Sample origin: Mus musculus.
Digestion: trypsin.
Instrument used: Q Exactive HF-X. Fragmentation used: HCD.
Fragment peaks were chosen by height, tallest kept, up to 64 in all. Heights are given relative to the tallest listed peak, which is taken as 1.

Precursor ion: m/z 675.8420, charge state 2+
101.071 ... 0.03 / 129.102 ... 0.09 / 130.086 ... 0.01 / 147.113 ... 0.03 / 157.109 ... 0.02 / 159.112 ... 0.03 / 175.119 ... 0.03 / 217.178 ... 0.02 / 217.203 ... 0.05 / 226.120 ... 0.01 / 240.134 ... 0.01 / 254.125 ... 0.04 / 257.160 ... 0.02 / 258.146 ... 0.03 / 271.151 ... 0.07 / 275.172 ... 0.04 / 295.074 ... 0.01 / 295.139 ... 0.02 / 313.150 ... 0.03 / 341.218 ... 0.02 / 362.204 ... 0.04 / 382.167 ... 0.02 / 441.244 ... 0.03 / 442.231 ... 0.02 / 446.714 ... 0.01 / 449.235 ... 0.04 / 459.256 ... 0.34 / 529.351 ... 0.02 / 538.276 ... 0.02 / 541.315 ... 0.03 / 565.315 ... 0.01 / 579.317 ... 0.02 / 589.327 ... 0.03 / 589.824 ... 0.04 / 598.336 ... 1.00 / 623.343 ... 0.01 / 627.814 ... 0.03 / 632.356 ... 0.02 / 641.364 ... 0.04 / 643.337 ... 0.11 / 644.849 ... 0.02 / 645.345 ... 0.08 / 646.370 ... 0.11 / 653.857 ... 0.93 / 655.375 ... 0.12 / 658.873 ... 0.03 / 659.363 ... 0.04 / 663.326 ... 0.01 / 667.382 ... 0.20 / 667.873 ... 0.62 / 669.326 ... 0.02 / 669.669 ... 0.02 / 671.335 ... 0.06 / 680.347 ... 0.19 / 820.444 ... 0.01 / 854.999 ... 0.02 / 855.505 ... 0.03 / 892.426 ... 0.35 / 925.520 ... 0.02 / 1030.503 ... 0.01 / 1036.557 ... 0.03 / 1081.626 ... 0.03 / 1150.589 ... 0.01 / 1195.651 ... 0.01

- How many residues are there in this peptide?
  Residues: 12.

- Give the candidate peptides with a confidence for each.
  SAHRLDPDPSQK (99%)

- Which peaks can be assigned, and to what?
  147.113 (y(1)), 275.172 (y(2)), 362.204 (y(3)), 459.256 (y(4)), 671.335 (y(6)), 565.315 (b(5)), 680.347 (b(6)), 892.426 (b(8)), 446.714 (b(8)(2+)), 129.102 (y(1)-18), 130.086 (y(1)-17), 257.160 (y(2)-18), 258.146 (y(2)-17), 441.244 (y(4)-18), 442.231 (y(4)-17), 663.326 (b(6)-17), 295.139 (internal-PSQ-18), 313.150 (internal-PSQ), 101.071 (imm. Q)

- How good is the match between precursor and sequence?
  Taking 675.8417 as the calculated m/z, the error equals +0.5 ppm.